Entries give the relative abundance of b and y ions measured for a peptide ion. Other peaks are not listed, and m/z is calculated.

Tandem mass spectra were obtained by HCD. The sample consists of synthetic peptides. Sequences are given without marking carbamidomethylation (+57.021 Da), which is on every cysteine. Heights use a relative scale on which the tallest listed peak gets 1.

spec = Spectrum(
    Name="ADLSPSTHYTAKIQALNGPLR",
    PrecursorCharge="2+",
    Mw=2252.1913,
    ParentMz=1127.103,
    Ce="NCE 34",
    mz_array=np.array([175.119,300.155,385.256,387.187,442.277,556.320,669.404,740.441,791.447,809.379,841.970,868.500,885.487,934.013,972.442,977.529,981.584,1034.071,1109.679,1180.716,1272.622,1281.764,1444.827,1581.886,1769.966,1867.018]),
    intensity_array=np.array([0.23,0.11,0.06,0.13,0.15,0.14,0.13,0.18,0.20,0.13,0.16,0.43,0.08,1.00,0.18,0.26,0.45,0.28,0.33,0.40,0.11,0.78,0.71,0.26,0.07,0.14]),
    ann=["y1","b3","y3","b4","y4","y5","y6","y7","y14^2","b8","y15^2","y8","y16^2","y17^2","b9","y18^2","y9","y19^2","y10","y11","b12","y12","y13","y14","y16","y17"]
)

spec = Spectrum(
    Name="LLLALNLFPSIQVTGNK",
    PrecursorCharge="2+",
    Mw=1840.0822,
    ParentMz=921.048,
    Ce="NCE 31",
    mz_array=np.array([147.113,227.175,261.156,318.177,340.259,411.297,419.225,518.293,524.381,638.424,646.352,751.508,759.436,846.468,943.521,1090.589,1203.673,1317.716,1430.800,1501.837]),
    intensity_array=np.array([0.01,0.36,0.03,0.04,0.26,0.29,0.17,0.12,0.05,0.12,0.11,0.09,0.04,0.04,1.00,0.58,0.16,0.28,0.10,0.07]),
    ann=["y1","b2","y2","y3","b3","b4","y4","y5","b5","b6","y6","b7","y7","y8","y9","y10","y11","y12","y13","y14"]
)

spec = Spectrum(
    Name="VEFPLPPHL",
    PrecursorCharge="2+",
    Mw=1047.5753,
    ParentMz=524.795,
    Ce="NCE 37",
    mz_array=np.array([132.102,229.118,269.161,337.205,366.214,463.266,576.350,673.403,820.472]),
    intensity_array=np.array([0.14,0.41,0.27,0.08,0.16,1.00,0.05,0.05,0.02]),
    ann=["y1","b2","y2","y6^2","y3","y4","y5","y6","y7"]
)

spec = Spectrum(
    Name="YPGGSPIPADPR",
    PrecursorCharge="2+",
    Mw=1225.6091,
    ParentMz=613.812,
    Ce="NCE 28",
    mz_array=np.array([175.119,261.123,272.172,318.145,375.166,383.216,462.198,532.280,555.289,559.251,668.373,672.335,765.425,769.388,840.425,852.457,909.479,955.452,966.500,1063.553]),
    intensity_array=np.array([0.02,0.02,1.00,0.01,0.01,0.01,0.05,0.08,0.07,0.01,0.01,0.09,0.12,0.01,0.01,0.02,0.02,0.42,0.07,0.01]),
    ann=["y1","b2","y2","b3","b4","y7^2","b5","y11^2","y5","b6","y6","b7","y7","b8","b9","y8","y9","b10","y10","y11"]
)

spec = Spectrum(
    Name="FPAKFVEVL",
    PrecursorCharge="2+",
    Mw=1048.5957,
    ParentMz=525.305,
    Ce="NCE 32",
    mz_array=np.array([132.102,231.170,245.128,316.166,410.224,444.261,451.771,459.758,591.329,690.397,734.445,805.482,819.440,902.535,918.508]),
    intensity_array=np.array([0.63,0.33,0.12,0.05,0.11,0.19,0.26,0.03,0.10,0.19,0.06,0.13,1.00,0.13,0.28]),
    ann=["y1","y2","b2","b3","b7^2","b4","y8^2","b8^2","b5","b6","y6","y7","b7","y8","b8"]
)

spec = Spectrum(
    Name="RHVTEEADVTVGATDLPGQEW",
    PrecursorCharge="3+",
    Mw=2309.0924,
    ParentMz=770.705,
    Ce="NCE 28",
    mz_array=np.array([205.097,334.140,376.688,393.236,469.720,519.254,569.778,616.273,619.312,623.326,647.823,683.341,729.357,752.369,791.379,823.406,847.921,938.433,1037.501,1138.549,1237.617,1294.639,1365.676,1694.834]),
    intensity_array=np.array([0.37,0.10,0.08,0.09,0.51,0.22,0.33,1.00,0.09,0.05,0.30,0.11,0.10,0.26,0.17,0.17,0.10,0.43,0.25,0.17,0.12,0.06,0.07,0.08]),
    ann=["y1","y2","b6^2","b3","b8^2","b9^2","b10^2","y5","b11^2","b5","b12^2","b13^2","y6","b6","b15^2","b7","b16^2","b8","b9","b10","b11","b12","b13","b16"]
)

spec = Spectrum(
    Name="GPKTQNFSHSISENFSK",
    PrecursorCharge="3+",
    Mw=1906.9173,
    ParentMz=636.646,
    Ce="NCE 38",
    mz_array=np.array([147.113,155.081,234.145,283.176,381.213,495.256,499.246,524.757,542.762,599.304,624.299,626.326,642.820,698.828,707.341,711.331,764.363,773.394,824.415,860.426,911.447]),
    intensity_array=np.array([1.00,0.37,0.75,0.12,0.45,0.26,0.44,0.21,0.71,0.13,0.20,0.33,0.30,0.30,0.23,0.60,0.36,0.28,0.37,0.64,0.60]),
    ann=["y1","b2","y2","b3","y3","y4","b9^2","y9^2","b10^2","b11^2","y5","b6","b12^2","y12^2","b13^2","y6","b14^2","b7","y7","b8","y8"]
)

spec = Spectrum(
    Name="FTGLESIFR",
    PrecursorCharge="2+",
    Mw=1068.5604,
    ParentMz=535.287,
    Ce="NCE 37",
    mz_array=np.array([175.119,249.123,306.145,322.187,419.229,435.271,522.303,651.346,764.430,821.452,922.499]),
    intensity_array=np.array([0.18,0.13,0.05,0.10,0.01,0.05,0.40,0.44,0.12,1.00,0.29]),
    ann=["y1","b2","b3","y2","b4","y3","y4","y5","y6","y7","y8"]
)

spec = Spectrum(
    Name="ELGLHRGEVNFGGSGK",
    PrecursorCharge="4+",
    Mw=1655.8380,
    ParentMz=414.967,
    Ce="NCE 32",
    mz_array=np.array([146.087,147.113,174.598,204.134,243.134,255.145,276.642,291.166,300.155,348.188,369.196,382.214,405.209,446.735,453.237,485.244,496.270,552.278,553.291,554.281,626.825,666.321,892.464,991.532]),
    intensity_array=np.array([0.06,0.37,0.06,0.52,0.06,0.02,0.06,0.36,0.05,0.71,0.04,0.04,1.00,0.15,0.02,0.08,0.24,0.14,0.42,0.12,0.02,0.03,0.07,0.04]),
    ann=["y3^2","y1","y4^2","y2","b2","b7^3","y6^2","y3","b3","y4","b10^3","b7^2","y5","b8^2","y13^3","b14^3","b9^2","y6","b10^2","y11^2","b11^2","y7","b8","b9"]
)

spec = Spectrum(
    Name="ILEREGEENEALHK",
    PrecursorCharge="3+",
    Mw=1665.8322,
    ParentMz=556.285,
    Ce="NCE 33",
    mz_array=np.array([147.113,227.175,234.650,284.172,299.171,356.193,397.256,414.217,420.714,468.293,478.738,512.319,513.746,535.759,597.336,600.281,635.799,641.362,656.318,698.383,711.378,720.839,760.871,777.381,827.426,840.421,956.468,1026.485,1070.511,1155.528,1199.554,1270.591,1383.675]),
    intensity_array=np.array([0.07,0.13,0.01,0.21,0.01,0.03,0.06,0.01,0.01,0.12,0.02,0.01,0.01,0.02,0.08,0.03,0.01,0.01,0.09,0.03,0.11,0.80,0.02,1.00,0.11,0.04,0.08,0.01,0.03,0.01,0.01,0.09,0.02]),
    ann=["y1","b2","y4^2","y2","y5^2","y6^2","y3","b7^2","y7^2","y4","b8^2","b4","y9^2","b9^2","y5","b10^2","b11^2","b5","y11^2","b6","y6","y12^2","b13^2","y13^2","b7","y7","b8","y9","b9","y10","b10","b11","b12"]
)

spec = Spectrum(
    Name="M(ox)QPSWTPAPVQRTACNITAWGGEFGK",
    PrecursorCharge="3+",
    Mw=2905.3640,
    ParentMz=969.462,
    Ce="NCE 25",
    mz_array=np.array([147.113,276.101,351.203,373.154,460.186,594.288,747.313,780.367,851.405,952.452,996.491,1032.010,1080.536,1131.060,1224.100,1267.616,1316.142]),
    intensity_array=np.array([0.03,0.69,0.05,0.04,0.06,0.10,0.09,0.07,0.07,0.11,0.18,0.04,0.91,0.43,0.13,0.09,1.00]),
    ann=["y1","b2","y3","b3","b4","y6","b6","y7","y8","y9","y18^2","y19^2","y20^2","y21^2","y22^2","y23^2","y24^2"]
)